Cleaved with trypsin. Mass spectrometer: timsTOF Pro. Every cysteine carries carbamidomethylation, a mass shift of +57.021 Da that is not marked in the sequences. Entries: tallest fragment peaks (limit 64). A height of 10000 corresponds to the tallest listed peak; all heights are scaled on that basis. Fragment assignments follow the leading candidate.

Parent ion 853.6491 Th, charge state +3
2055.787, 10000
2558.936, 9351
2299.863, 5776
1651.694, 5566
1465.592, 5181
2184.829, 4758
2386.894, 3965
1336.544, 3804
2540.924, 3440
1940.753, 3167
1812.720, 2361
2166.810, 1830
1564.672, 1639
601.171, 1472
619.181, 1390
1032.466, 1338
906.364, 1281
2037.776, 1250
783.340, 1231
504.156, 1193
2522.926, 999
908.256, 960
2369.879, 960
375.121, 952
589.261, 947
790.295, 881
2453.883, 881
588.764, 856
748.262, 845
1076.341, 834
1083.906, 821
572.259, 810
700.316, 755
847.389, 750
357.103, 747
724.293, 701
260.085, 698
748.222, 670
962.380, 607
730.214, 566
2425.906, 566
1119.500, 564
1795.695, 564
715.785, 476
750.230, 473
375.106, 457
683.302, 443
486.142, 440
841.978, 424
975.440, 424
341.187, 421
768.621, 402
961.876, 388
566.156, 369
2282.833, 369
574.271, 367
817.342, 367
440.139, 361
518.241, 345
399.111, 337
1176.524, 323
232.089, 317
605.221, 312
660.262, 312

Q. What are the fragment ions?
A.
m/z 232.089: a(3)
m/z 260.085: b(3)
m/z 341.187: y(3)
m/z 357.103: b(4)-H2O
m/z 486.142: b(5)-H2O
m/z 504.156: b(5)
m/z 572.259: y(5)
m/z 588.764: y(11) 2+
m/z 589.261: y(11) 2+ M+1
m/z 601.171: b(6)-H2O
m/z 619.181: b(6)
m/z 660.262: y(12)-NH3 2+
m/z 700.316: y(6)
m/z 724.293: y(13)-H2O 2+
m/z 730.214: b(7)-H2O
m/z 748.222: b(7)
m/z 817.342: y(15)-H2O 2+
m/z 847.389: y(7)
m/z 906.364: y(16) 2+
m/z 908.256: b(8)
m/z 961.876: y(17)-H2O 2+
m/z 962.380: y(17)-NH3 2+
m/z 975.440: y(8)
m/z 1032.466: y(9)
m/z 1076.341: b(10)-H2O
m/z 1083.906: y(19)-H2O 2+
m/z 1119.500: y(10)
m/z 1176.524: y(11)
m/z 1336.544: y(12)
m/z 1465.592: y(13)
m/z 1564.672: y(14)
m/z 1651.694: y(15)
m/z 1940.753: y(17)
m/z 2037.776: y(18)-H2O
m/z 2055.787: y(18)
m/z 2166.810: y(19)-H2O
m/z 2184.829: y(19)
m/z 2282.833: y(20)-NH3
m/z 2299.863: y(20)
m/z 2369.879: y(21)-NH3
m/z 2386.894: y(21)
m/z 2425.906: y(22)-H2O
m/z 2558.936: precursor

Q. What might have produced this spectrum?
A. DGSDEDECSVECGSGQFQCAHGK
Match confidence: high, 99%

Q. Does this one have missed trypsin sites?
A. No, none.

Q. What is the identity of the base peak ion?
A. m/z 2055.787: y(18), the last 18 residues (DECSVECGSGQFQCAHGK), charge 1+.